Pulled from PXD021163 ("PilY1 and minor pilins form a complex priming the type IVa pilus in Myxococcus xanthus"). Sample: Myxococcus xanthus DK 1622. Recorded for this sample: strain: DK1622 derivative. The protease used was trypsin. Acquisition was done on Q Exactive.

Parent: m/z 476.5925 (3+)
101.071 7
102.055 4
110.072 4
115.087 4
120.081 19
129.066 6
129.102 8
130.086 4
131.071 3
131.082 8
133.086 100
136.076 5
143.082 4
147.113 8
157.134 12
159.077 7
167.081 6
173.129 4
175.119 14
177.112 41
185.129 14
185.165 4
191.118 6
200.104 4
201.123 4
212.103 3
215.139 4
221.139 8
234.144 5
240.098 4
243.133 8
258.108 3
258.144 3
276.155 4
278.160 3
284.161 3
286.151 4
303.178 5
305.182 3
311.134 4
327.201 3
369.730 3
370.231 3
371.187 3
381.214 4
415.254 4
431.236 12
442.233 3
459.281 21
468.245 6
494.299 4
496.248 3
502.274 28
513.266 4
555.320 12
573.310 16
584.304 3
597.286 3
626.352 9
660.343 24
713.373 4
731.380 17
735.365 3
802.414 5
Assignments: [(175.12, "y1 +R"), (303.18, "y2 +Q"), (431.24, "y3 +Q"), (502.27, "y4 +A"), (573.31, "y5 +A"), (660.34, "y6 +S"), (731.38, "y7 +A"), (802.41, "y8 +A"), (185.13, "b2 +LA"), (626.35, "b6"), (286.15, "y2-NH3"), (713.37, "y7-H2O"), (157.13, "a2"), (442.23, "internal ALEQ"), (101.07, "imm Q"), (102.06, "imm E")]
Top candidate: LALEQAAASAAQQR
Assignment confidence: very strong
Formula: C59H102N20O21 | Theoretical neutral mass: 1426.7528 Da | Precursor error: +2.0 ppm | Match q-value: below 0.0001 | Protein: Transcription factor zinc-finger domain-containing protein (MXAN_1461, Q1DCA5) | Observed mass: 1426.756 Da | Order taken from the database: L1-A2, L3-A6